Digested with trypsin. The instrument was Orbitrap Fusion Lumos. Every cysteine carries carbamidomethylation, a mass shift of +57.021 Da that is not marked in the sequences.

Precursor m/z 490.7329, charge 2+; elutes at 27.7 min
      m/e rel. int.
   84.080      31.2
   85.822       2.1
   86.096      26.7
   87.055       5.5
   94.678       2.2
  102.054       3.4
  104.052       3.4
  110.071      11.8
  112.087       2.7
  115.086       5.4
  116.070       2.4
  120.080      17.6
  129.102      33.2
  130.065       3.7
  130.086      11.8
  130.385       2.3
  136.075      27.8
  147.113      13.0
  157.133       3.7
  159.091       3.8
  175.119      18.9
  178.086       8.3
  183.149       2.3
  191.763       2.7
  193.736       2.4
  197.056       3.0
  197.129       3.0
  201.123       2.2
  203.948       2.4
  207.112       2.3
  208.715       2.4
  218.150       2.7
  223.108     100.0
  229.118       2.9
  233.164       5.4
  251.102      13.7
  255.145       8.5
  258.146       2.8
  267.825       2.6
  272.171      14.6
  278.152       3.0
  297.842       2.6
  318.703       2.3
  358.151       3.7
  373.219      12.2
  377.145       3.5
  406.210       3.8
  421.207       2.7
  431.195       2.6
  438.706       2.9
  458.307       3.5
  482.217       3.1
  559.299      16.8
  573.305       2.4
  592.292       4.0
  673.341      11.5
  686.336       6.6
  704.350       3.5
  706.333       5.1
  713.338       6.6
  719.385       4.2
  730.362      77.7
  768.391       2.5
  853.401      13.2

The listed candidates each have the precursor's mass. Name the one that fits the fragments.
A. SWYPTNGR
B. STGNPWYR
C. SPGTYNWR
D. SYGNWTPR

Pick D, SYGNWTPR. Matched ions (b and y): 1 for A, 1 for B, 1 for C and 7 for D.

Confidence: 99%
Assignments: 87.055 imm(N), 112.087 imm(R-NH3), 136.075 imm(Y), 159.091 imm(W), 175.119 y1, 223.108 a2, 251.102 b2, 255.145 y2-NH3, 272.171 y2, 358.151 GNW internal, 373.219 y3, 438.706 y7-NH3++, 482.217 prec-NH3++, 559.299 y4, 673.341 y5, 713.338 y6-NH3, 730.362 y6